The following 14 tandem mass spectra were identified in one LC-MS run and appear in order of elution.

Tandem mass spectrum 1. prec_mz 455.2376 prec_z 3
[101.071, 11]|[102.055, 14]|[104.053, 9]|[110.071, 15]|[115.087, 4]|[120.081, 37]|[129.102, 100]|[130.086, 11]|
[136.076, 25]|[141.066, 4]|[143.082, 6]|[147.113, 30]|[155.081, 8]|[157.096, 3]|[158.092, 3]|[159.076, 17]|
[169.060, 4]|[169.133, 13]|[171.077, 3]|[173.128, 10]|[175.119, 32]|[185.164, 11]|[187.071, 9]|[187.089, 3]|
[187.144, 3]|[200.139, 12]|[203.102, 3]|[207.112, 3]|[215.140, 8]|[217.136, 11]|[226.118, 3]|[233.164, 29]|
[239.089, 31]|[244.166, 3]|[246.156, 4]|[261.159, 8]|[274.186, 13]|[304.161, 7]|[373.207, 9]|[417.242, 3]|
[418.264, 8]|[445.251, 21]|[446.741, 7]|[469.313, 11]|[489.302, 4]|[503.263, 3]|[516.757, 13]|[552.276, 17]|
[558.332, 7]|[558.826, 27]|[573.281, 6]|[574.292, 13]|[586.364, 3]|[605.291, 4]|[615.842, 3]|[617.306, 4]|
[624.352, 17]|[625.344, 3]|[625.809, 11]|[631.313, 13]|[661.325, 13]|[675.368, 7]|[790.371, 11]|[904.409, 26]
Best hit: LFAKNESEAQAR (confidence 99%)
Elemental formula: C58H94N18O20
Precursor error: +1.3 ppm
Cleavages seen: 10 of 11
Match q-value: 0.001
Annotated peaks:
101.071 → Imm-Q
102.055 → Imm-E
120.081 → Imm-F
158.092 → y1-NH3
175.119 → y1
233.164 → a2
246.156 → y2
261.159 → b2
445.251 → y4
516.757 → y9 2+
552.276 → y10 2+
574.292 → y5
625.809 → y11 2+
661.325 → y6
790.371 → y7
904.409 → y8

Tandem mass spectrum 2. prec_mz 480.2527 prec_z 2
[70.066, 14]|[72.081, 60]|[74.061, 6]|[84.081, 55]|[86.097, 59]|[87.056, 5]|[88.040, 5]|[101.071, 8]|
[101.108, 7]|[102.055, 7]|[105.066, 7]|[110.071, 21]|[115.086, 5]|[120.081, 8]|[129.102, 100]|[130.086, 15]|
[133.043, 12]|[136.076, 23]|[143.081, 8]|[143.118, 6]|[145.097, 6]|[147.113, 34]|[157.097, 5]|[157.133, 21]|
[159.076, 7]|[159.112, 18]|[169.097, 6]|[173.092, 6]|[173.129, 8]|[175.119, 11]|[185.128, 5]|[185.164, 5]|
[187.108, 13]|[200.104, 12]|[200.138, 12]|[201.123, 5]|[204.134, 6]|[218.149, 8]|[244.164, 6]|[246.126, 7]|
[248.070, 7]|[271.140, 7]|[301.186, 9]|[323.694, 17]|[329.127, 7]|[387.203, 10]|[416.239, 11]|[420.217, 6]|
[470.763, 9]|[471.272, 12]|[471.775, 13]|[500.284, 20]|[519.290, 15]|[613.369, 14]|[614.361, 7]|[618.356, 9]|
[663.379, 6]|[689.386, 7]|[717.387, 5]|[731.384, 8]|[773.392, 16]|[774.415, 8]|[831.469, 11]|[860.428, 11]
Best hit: VSC[+57.0215]IAQGPK (confidence 99%)
Elemental formula: C40H70N12O13S
Precursor error: +0.3 ppm
Cleavages seen: 7 of 8
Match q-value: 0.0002
Annotated peaks:
70.066 → Imm-P
72.081 → Imm-V
84.081 → Imm-K-NH3
86.097 → Imm-L/I
101.071 → Imm-Q
101.108 → Imm-K
129.102 → y1-H2O
130.086 → y1-NH3
133.043 → Imm-C(cam)
147.113 → y1
159.112 → a2
169.097 → b2-H2O
187.108 → b2
244.164 → y2
301.186 → y3
329.127 → b3-H2O
387.203 → y7 2+
500.284 → y5
613.369 → y6
773.392 → y7
860.428 → y8
Another precursor seems to contribute: AAGAAVVSTGR/2 at m/z 480.27, with b2 143.081, y1 175.119, b3 200.104, b4 271.140, y4 420.217, y5 519.290, y6 618.356

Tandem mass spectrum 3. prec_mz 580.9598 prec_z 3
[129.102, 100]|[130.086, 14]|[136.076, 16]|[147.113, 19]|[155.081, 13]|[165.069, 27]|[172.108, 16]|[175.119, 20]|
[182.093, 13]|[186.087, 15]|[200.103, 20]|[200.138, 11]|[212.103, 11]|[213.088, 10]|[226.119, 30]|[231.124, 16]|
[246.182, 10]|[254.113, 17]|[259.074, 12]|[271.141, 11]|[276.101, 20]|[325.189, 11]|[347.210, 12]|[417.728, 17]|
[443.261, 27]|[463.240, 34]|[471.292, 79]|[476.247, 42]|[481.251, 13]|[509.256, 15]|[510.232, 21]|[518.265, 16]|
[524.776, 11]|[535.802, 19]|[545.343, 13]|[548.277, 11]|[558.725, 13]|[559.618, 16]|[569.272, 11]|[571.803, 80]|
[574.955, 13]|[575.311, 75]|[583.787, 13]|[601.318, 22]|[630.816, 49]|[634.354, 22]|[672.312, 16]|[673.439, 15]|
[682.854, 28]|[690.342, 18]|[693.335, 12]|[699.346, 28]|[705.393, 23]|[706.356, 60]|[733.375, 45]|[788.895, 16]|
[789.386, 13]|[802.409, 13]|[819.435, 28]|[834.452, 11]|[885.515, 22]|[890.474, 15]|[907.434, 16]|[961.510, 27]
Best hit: GSAKHPDVDKMVEATR (confidence 99%)
Elemental formula: C72H121N23O25S
Precursor error: -2.8 ppm
Cleavages seen: 8 of 15
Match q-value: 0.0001
Annotated peaks:
175.119 → y1
417.728 → y7 2+
463.240 → b5-H2O
476.247 → y4
481.251 → b5
509.256 → b10-H2O 2+
518.265 → b10 2+
524.776 → y9 2+
574.955 → parent-H2O 3+
575.311 → y5
583.787 → b11 2+
630.816 → y11 2+
690.342 → y12-H2O 2+
693.335 → b7
699.346 → y12 2+
706.356 → y6
834.452 → y7
907.434 → b9
Another precursor seems to contribute: QAAANAYPQVK/2 at m/z 580.81, with y1 147.113, b2 200.103, y2 246.182, b3 271.141, y4 471.292, y5 634.354, y6 705.393, y7 819.435, y8 890.474, y9 961.510

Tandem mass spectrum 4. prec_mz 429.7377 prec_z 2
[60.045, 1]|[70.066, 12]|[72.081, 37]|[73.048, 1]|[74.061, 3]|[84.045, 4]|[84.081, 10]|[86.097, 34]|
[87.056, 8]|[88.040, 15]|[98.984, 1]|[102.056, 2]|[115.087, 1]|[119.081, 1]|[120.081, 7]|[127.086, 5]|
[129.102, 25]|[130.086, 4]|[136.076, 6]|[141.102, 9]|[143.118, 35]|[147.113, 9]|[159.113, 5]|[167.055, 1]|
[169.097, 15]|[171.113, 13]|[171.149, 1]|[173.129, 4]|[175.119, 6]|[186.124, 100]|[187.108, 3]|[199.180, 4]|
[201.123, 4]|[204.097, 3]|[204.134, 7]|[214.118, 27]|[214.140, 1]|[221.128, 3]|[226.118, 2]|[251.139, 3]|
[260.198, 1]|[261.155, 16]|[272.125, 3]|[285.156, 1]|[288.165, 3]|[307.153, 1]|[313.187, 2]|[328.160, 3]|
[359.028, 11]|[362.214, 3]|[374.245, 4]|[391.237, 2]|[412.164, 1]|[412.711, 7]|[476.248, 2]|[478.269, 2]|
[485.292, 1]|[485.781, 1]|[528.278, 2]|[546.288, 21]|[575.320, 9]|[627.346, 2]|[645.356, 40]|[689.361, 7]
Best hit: NVVDGLGGK (confidence 99%)
Elemental formula: C36H63N11O13
Precursor error: +0.2 ppm
Cleavages seen: 5 of 8
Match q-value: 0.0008
Annotated peaks:
72.081 → Imm-V
84.081 → Imm-K-NH3
86.097 → Imm-L/I
87.056 → a1
88.040 → Imm-D
129.102 → y1-H2O
130.086 → y1-NH3
143.118 → int GL-CO
147.113 → y1
171.113 → int GL
186.124 → a2
187.108 → y2-NH3
204.134 → y2
214.118 → b2
261.155 → y3
272.125 → int VDG
285.156 → int GLGG
313.187 → b3
528.278 → y6-H2O
546.288 → y6
627.346 → y7-H2O
645.356 → y7

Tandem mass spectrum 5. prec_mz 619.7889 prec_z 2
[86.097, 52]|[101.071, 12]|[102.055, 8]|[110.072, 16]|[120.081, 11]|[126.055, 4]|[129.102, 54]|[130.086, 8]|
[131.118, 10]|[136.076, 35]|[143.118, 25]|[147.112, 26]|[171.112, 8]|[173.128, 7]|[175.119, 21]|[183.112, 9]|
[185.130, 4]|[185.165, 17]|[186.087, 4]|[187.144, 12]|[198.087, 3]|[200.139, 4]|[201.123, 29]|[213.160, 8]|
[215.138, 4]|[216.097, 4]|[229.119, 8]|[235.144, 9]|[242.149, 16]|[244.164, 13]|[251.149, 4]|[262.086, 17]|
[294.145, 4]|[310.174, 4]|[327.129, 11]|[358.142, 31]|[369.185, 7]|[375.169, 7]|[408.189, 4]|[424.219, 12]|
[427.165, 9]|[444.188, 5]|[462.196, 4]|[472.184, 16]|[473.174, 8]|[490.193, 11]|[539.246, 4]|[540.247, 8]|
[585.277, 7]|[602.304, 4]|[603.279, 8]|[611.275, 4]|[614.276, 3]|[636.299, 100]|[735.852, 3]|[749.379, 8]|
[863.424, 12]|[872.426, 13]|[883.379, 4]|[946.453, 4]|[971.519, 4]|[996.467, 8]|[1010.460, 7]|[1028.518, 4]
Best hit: DLM[+15.9949]NIPDNYK (confidence 99%)
Elemental formula: C53H83N13O19S
Precursor error: -1.3 ppm
Cleavages seen: 8 of 9
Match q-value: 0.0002
Annotated peaks:
86.097 → Imm-L/I
129.102 → y1-H2O
130.086 → y1-NH3
136.076 → Imm-Y
147.112 → y1
201.123 → a2
229.119 → b2
262.086 → int M[+15.9949]N
310.174 → y2
327.129 → int PDN
358.142 → b3-H2O
375.169 → int LM[+15.9949]N
424.219 → y3
472.184 → b4-H2O
473.174 → b4-NH3
490.193 → b4
539.246 → y4
603.279 → b5
611.275 → parent-NH3 2+
636.299 → y5
749.379 → y6
863.424 → y7
1010.460 → y8

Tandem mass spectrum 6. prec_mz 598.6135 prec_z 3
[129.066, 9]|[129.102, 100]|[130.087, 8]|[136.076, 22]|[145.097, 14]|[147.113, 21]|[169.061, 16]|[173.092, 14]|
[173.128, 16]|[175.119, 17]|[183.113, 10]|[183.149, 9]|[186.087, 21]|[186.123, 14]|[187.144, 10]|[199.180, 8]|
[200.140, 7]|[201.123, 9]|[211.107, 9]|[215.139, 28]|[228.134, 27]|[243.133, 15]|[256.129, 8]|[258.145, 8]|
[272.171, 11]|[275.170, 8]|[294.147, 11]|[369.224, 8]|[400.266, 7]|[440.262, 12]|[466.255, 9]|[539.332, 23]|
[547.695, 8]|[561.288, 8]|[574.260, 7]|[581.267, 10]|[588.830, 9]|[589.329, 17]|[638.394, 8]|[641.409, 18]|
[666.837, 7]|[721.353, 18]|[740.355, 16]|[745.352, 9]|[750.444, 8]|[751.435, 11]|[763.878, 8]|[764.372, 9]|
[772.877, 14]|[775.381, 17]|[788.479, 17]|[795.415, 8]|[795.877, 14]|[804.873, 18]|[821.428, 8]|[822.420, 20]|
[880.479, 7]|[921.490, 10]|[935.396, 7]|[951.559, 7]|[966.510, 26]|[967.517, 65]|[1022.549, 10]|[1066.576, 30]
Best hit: GQEM[+15.9949]EDHYFGALKPR (confidence 99%)
Elemental formula: C78H116N22O25S
Precursor error: -0.9 ppm
Cleavages seen: 8 of 14
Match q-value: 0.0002
Annotated peaks:
136.076 → Imm-Y
169.061 → b2-NH3
175.119 → y1
186.087 → b2
272.171 → y2
400.266 → y3
641.409 → y6
666.837 → y11 2+
740.355 → y12 2+
772.877 → y13-CH4SO 2+
788.479 → y7
795.877 → y13-H2O 2+
804.873 → y13 2+

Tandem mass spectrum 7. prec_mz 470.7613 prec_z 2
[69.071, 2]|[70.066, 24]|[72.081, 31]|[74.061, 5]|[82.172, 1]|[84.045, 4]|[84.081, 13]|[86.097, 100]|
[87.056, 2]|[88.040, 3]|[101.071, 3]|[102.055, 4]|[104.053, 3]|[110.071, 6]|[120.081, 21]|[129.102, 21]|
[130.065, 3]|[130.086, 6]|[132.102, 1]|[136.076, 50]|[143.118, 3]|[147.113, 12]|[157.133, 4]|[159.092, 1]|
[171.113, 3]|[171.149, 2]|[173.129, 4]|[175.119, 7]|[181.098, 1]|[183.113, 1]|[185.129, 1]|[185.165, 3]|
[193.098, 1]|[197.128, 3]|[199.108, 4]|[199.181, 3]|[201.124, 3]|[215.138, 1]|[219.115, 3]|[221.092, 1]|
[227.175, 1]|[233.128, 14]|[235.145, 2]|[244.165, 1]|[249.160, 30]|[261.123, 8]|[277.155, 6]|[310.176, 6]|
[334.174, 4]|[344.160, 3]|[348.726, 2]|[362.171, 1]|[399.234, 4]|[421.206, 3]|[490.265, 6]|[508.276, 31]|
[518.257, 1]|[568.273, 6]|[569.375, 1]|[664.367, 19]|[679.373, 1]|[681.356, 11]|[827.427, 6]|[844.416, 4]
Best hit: IYGVPTYK (confidence 99%)
Elemental formula: C46H69N9O12
Precursor error: +1.6 ppm
Cleavages seen: 6 of 7
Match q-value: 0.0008
Annotated peaks:
70.066 → Imm-P
72.081 → Imm-V
74.061 → Imm-T
84.081 → Imm-K-NH3
86.097 → Imm-L/I
129.102 → y1-H2O
130.086 → y1-NH3
136.076 → Imm-Y
147.113 → y1
171.113 → int PT-CO
181.098 → int PT-H2O
193.098 → int YG-CO
197.128 → int VP
199.108 → int PT
221.092 → int YG
249.160 → a2
277.155 → b2
310.176 → y2
334.174 → b3
344.160 → int PTY-H2O
362.171 → int PTY
490.265 → y4-H2O
508.276 → y4
664.367 → y6
827.427 → y7

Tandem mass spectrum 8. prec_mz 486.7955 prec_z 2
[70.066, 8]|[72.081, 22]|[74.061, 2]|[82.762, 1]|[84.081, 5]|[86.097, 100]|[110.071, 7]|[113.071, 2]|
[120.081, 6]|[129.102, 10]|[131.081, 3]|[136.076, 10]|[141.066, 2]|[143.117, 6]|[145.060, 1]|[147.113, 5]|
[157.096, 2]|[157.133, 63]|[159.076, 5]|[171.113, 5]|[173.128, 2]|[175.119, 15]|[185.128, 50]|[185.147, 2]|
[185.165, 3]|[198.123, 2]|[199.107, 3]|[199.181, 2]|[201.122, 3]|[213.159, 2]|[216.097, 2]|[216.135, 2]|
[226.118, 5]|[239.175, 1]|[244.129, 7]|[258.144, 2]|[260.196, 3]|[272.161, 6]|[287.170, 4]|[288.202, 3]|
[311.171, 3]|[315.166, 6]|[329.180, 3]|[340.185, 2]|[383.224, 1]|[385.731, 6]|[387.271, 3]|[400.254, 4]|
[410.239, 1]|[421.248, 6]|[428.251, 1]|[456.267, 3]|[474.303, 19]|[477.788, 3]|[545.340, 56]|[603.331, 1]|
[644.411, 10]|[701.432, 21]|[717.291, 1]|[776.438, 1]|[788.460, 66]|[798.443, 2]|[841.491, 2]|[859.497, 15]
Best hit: LASGVASVLR (confidence 99%)
Elemental formula: C42H77N13O13
Precursor error: +0.1 ppm
Cleavages seen: 9 of 9
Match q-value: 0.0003
Annotated peaks:
72.081 → Imm-V
86.097 → Imm-L/I
129.102 → int GV-CO
131.081 → int AS-CO
141.066 → int AS-H2O
143.117 → int VA-CO
145.060 → int SG
157.096 → int GV
157.133 → a2
159.076 → int AS
171.113 → int VA
175.119 → y1
185.128 → b2
185.165 → int VL-CO
213.159 → int VL
216.097 → int ASG
226.118 → int SGV-H2O
244.129 → int SGV
258.144 → int VAS
272.161 → b3
288.202 → y2
311.171 → b4-H2O
315.166 → int ASGV
329.180 → b4
385.731 → y8-H2O 2+
387.271 → y3
400.254 → a5
410.239 → b5-H2O
421.248 → y9-H2O 2+
428.251 → b5
474.303 → y4
477.788 → parent-H2O 2+
545.340 → y5
644.411 → y6
701.432 → y7
788.460 → y8
841.491 → y9-H2O
859.497 → y9

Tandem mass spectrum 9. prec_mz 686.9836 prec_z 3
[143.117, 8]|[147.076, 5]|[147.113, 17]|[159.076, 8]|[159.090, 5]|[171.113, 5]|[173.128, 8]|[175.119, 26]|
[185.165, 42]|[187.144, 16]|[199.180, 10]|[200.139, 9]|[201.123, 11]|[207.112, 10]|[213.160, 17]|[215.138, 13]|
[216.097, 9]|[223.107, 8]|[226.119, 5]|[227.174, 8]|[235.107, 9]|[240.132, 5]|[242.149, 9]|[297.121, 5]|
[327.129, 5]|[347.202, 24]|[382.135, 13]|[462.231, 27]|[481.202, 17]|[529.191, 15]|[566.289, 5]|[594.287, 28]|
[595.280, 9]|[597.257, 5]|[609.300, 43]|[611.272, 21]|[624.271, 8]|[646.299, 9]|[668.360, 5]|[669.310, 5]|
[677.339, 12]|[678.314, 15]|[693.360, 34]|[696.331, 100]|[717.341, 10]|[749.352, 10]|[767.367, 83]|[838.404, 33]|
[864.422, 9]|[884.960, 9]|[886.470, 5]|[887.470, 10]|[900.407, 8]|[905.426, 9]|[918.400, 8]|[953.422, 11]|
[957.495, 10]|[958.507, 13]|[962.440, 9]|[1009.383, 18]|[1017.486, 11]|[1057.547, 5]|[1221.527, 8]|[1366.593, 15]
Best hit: VLDEHVPDSNDAASFDATR (confidence 99%)
Elemental formula: C86H131N25O34
Precursor error: -0.0 ppm
Cleavages seen: 12 of 18
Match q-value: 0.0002
Annotated peaks:
159.076 → int AS
175.119 → y1
185.165 → a2
207.112 → int SF-CO
213.160 → b2
223.107 → y4-NH3 2+
235.107 → int SF
347.202 → y3
382.135 → int DEH
462.231 → y4
481.202 → int DEHV
529.191 → int PDSND
566.289 → a5
594.287 → b5
609.300 → y5
611.272 → b11 2+
678.314 → y6-H2O
693.360 → b6
696.331 → y6
749.352 → y7-H2O
767.367 → y7
838.404 → y8
905.426 → b8
953.422 → y9
1221.527 → b11
1366.593 → y13

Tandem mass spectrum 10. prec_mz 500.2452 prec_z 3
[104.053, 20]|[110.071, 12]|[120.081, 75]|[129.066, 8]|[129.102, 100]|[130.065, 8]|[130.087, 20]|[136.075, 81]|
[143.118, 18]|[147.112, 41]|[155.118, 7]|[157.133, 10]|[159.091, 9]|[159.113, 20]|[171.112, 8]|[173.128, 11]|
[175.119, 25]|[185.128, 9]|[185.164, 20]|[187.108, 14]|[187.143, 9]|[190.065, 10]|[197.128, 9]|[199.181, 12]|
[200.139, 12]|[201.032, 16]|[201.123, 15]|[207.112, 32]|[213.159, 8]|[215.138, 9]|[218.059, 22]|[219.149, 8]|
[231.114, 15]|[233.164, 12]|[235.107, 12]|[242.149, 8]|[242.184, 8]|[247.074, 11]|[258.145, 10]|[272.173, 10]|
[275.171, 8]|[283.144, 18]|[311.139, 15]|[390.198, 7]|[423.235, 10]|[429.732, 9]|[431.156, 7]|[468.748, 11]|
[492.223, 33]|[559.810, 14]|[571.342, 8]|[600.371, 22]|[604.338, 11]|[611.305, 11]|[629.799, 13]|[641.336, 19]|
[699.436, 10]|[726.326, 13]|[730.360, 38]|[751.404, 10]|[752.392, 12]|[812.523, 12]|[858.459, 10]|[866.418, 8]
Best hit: GC[+57.0215]YFLKPDELEK (confidence 99%)
Elemental formula: C68H103N15O21S
Precursor error: -2.4 ppm
Cleavages seen: 6 of 11
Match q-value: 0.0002
Annotated peaks:
120.081 → Imm-F
129.102 → y1-H2O
130.087 → y1-NH3
136.075 → Imm-Y
147.112 → y1
190.065 → a2
218.059 → b2
258.145 → y2-H2O
429.732 → y7 2+
559.810 → y9 2+
641.336 → y10 2+
730.360 → y6
858.459 → y7
866.418 → b7

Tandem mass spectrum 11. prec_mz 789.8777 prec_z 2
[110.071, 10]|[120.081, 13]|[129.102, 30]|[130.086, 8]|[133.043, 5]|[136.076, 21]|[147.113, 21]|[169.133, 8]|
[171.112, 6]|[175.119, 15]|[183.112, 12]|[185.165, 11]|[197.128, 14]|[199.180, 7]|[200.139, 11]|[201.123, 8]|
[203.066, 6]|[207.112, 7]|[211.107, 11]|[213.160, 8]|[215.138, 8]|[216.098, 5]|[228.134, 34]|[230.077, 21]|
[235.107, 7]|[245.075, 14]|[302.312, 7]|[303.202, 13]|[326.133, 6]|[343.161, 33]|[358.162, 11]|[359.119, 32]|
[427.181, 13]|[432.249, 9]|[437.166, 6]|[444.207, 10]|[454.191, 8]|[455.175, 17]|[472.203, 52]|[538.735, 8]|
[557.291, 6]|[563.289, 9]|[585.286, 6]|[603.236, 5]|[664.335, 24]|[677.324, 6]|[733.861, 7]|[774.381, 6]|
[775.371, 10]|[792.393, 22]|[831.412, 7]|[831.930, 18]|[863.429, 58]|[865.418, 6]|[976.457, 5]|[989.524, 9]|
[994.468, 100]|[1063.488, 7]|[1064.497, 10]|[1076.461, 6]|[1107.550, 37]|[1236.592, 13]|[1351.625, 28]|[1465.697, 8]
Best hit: INDEIMAQTMEGVK (confidence 99%)
Elemental formula: C65H111N17O24S2
Precursor error: -1.3 ppm
Cleavages seen: 11 of 13
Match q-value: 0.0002
Annotated peaks:
129.102 → y1-H2O
130.086 → y1-NH3
147.113 → y1
200.139 → a2
211.107 → b2-NH3
228.134 → b2
230.077 → int ND
245.075 → int DE
303.202 → y3
326.133 → b3-NH3
343.161 → b3
358.162 → int DEI
359.119 → int NDE
432.249 → y4
444.207 → a4
454.191 → b4-H2O
455.175 → b4-NH3
472.203 → b4
557.291 → a5
563.289 → y5
585.286 → b5
664.335 → y6
774.381 → y7-H2O
775.371 → y7-NH3
792.393 → y7
863.429 → y8
976.457 → y9-H2O
994.468 → y9
1107.550 → y10
1236.592 → y11
1351.625 → y12

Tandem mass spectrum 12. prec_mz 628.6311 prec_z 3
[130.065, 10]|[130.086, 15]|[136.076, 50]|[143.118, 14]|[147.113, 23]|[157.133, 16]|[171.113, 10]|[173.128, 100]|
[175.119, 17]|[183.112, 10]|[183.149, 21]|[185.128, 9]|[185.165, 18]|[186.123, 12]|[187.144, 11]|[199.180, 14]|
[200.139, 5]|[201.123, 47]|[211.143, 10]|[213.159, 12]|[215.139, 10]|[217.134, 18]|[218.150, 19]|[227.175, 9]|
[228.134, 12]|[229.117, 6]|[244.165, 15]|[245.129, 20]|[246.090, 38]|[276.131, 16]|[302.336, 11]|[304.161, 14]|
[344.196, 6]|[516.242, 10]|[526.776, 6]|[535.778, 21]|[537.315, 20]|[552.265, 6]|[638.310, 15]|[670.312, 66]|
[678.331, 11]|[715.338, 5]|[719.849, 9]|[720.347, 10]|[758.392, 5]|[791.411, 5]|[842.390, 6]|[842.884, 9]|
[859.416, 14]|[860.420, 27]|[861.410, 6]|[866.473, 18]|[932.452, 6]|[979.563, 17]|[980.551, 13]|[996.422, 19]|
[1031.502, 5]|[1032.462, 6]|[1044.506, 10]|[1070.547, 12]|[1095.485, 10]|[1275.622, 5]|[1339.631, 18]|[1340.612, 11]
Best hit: SLMNVPFVTGDKDM[+15.9949]DAK (confidence 90%)
Elemental formula: C80H130N20O28S2
Precursor error: -4.8 ppm
Cleavages seen: 7 of 16
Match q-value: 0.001
Annotated peaks:
130.086 → y1-NH3
147.113 → y1
173.128 → a2
183.112 → b2-H2O
200.139 → y2-H2O
201.123 → b2
218.150 → y2
344.196 → int VPF
638.310 → y12-CH4SO 2+
670.312 → y12 2+
719.849 → y13 2+
720.347 → y13 2+ 13C
842.390 → y15 2+
842.884 → y15 2+ 13C
996.422 → y9
1031.502 → y10-CH4SO
1095.485 → y10
1275.622 → y12-CH4SO
1339.631 → y12

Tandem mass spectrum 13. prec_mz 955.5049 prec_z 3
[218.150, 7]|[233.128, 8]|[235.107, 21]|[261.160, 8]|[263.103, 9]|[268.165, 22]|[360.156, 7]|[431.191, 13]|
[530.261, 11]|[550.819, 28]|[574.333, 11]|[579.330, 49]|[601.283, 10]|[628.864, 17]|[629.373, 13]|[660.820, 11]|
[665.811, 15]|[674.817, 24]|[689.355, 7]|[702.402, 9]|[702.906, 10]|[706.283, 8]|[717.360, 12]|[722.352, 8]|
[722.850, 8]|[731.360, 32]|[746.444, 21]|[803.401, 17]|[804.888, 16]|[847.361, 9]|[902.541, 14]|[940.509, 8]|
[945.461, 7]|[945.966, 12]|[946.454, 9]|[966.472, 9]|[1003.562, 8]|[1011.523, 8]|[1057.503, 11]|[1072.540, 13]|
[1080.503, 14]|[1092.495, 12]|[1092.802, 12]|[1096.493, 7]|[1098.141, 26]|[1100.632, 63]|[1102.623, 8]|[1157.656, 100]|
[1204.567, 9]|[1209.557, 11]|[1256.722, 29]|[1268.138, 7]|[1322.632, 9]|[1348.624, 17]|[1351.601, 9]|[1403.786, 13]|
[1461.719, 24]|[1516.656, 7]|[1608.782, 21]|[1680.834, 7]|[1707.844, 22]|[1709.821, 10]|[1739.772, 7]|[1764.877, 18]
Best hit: AGFDEGNRPIGSFLFVGPTGVGKTELAK (confidence 90%)
Elemental formula: C130H202N34O39
Precursor error: +2.1 ppm
Cleavages seen: 12 of 27
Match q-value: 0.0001
Annotated peaks:
218.150 → y2
235.107 → int SF
261.160 → int FL
263.103 → int FD
268.165 → int PIG
550.819 → y11 2+
579.330 → y12 2+
601.283 → b12 2+
628.864 → y13 2+
665.811 → b13-H2O 2+
674.817 → b13 2+
702.402 → y14 2+
702.906 → y14 2+ 13C
722.352 → b14-H2O 2+
722.850 → b14-NH3 2+
731.360 → b14 2+
746.444 → y7
804.888 → b15 2+
847.361 → b8
902.541 → y9
1003.562 → y10
1057.503 → b10
1100.632 → y11
1157.656 → y12
1256.722 → y13
1348.624 → b13
1403.786 → y14
1461.719 → b14
1608.782 → b15
1707.844 → b16
1764.877 → b17

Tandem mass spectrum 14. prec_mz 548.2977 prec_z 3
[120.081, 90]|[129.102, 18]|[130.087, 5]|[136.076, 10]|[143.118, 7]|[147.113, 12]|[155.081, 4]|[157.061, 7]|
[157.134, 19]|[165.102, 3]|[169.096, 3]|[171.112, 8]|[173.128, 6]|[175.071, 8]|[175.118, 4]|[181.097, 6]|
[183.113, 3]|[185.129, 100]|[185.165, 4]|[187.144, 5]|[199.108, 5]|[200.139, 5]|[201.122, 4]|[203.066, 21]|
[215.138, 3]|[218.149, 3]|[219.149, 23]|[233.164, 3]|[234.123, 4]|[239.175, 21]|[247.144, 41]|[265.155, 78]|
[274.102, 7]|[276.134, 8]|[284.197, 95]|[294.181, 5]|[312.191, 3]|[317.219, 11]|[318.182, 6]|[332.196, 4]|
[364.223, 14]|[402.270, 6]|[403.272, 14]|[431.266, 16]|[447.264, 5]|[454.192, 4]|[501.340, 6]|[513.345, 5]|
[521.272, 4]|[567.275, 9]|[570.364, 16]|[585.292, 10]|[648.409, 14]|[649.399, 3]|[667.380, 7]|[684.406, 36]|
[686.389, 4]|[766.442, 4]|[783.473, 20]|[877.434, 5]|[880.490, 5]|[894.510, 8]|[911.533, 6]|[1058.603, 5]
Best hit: SDAPTLFQVNGPVGLK (confidence 99%)
Elemental formula: C74H119N19O23
Precursor error: -0.8 ppm
Cleavages seen: 10 of 15
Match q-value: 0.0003
Annotated peaks:
120.081 → Imm-F
129.102 → y1-H2O
130.087 → y1-NH3
147.113 → y1
175.071 → a2
203.066 → b2
274.102 → b3
294.181 → int PTL-H2O
312.191 → int PTL
317.219 → y3
454.192 → b5-H2O
513.345 → y5
567.275 → b6-H2O
570.364 → y6
585.292 → b6
667.380 → y7-NH3
684.406 → y7
686.389 → int PTLFQV
766.442 → y8-NH3
783.473 → y8
894.510 → y9-NH3
911.533 → y9
1058.603 → y10

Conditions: Digestion of the proteins employed trypsin.